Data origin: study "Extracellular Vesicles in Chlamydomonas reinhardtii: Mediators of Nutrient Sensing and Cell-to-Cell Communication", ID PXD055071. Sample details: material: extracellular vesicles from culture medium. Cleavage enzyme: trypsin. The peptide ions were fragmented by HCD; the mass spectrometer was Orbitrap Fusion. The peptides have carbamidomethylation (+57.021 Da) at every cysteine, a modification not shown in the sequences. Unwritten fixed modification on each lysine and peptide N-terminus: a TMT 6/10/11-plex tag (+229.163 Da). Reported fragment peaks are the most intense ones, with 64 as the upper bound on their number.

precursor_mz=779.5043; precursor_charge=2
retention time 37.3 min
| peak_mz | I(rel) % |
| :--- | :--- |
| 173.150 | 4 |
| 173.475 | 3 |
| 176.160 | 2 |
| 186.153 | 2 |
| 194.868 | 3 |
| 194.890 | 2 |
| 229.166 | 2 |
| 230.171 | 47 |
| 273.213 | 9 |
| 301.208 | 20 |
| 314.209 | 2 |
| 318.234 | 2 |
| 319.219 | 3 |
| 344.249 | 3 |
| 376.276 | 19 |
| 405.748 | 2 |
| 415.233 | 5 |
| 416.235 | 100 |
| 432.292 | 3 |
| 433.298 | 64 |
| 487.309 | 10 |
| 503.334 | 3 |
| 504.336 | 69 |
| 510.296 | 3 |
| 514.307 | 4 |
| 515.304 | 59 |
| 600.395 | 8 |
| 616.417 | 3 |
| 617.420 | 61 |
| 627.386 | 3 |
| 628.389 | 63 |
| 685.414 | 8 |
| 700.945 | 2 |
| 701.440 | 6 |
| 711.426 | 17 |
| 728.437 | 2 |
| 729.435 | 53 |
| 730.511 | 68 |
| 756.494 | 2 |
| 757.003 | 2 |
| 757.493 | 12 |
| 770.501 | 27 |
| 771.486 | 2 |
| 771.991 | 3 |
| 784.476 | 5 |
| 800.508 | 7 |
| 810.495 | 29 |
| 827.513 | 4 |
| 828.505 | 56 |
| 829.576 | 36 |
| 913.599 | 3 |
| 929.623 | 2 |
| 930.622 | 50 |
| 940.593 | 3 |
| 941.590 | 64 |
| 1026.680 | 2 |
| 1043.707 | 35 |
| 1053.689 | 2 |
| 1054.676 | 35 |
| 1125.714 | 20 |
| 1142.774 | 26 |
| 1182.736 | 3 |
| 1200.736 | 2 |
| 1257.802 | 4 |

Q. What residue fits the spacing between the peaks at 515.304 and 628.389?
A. The spacing comes out at 113.085. That corresponds to leucine or isoleucine (L/I), residue mass 113.084.

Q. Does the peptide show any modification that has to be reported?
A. None.

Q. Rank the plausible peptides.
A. ADVLTVLLAGK
Certainty: firm, 99%

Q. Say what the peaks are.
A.
mz,ion
376.28,y1
433.30,y2
504.34,y3
617.42,y4
730.51,y5
829.58,y6
930.62,y7
1043.71,y8
1142.77,y9
1257.80,y10
301.21,b1
416.24,b2
515.30,b3
628.39,b4
729.44,b5
828.51,b6
941.59,b7
1054.68,b8
1125.71,b9
1182.74,b10
600.40,y4-NH3
913.60,y7-NH3
1026.68,y8-NH3
711.43,b5-H2O
810.50,b6-H2O
273.21,a1
487.31,a3
701.44,a5
800.51,a6
770.50,precursor-H2O++
314.21,internal VLT
230.17,cleaved tag